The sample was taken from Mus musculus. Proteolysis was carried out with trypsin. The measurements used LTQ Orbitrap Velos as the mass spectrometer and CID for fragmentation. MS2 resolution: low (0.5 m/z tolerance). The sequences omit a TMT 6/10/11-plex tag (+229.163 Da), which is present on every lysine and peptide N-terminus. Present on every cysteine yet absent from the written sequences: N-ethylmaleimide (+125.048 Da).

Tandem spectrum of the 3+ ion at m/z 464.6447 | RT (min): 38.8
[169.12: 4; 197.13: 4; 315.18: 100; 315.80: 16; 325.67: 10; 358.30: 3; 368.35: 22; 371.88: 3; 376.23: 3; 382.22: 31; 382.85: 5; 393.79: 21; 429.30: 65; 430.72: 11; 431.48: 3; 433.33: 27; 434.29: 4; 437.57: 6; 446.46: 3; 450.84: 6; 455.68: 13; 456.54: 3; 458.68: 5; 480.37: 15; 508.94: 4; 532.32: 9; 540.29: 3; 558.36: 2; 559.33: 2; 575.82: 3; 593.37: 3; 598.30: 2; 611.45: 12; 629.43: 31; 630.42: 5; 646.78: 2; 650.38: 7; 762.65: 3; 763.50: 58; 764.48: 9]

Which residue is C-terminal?
It is lysine (K).

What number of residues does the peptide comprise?
Peptide length = 9 residues.

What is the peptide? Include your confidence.
HILGLPVGK
Assignment confidence: 0.99

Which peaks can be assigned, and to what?
376.23 y_1+ +K; 433.33 y_2+ +G; 532.32 y_3+ +V; 629.43 y_4+ +P; 315.18 y_4++; 371.88 y_5++ +L; 593.37 b_3+ +HIL; 650.38 b_4+ +G; 325.67 b_4++; 763.50 b_5+ +L; 382.22 b_5++; 430.72 b_6++ +P; 508.94 b_8++ +VG; 358.30 y_1-H2O+; 480.37 b_2+ or b_7++; 434.29 y_2+ iso1; 630.42 y_4+ iso1; 764.48 b_5+ iso1

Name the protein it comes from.
NADH-cytochrome b5 reductase 1 (Cyb5r1, Q9DB73), residues 73 to 81.